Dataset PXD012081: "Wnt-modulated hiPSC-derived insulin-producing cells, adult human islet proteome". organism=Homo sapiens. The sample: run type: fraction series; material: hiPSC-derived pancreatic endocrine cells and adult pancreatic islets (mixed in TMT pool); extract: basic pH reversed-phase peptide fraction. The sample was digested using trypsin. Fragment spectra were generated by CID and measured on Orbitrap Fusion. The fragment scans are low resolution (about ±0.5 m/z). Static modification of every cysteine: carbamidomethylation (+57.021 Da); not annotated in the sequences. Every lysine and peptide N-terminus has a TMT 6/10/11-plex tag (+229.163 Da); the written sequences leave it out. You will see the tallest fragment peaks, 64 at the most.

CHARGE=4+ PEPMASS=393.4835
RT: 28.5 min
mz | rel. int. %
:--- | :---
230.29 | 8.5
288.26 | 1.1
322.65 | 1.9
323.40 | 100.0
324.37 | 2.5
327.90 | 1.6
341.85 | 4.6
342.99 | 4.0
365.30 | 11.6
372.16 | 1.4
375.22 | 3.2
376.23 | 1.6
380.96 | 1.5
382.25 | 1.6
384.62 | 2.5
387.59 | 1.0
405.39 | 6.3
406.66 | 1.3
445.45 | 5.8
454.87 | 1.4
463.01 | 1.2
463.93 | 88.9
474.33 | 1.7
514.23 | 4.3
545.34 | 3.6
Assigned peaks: 323.40 is y3^2; 445.45 is y5^2; 545.34 is b3; 341.85 is b4^2; 463.93 is b6^2
Top candidate: MLAHEDLRK (confidence 99%)
Modified residues: only the fixed ones | Elemental formula: C63[13C]8H121N17[15N]2O18S | Calculated mass: 1569.9067 Da | Error: -1.1 ppm | Matched intensity: 77% | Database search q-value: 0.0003 | Measured neutral mass: 1569.905 Da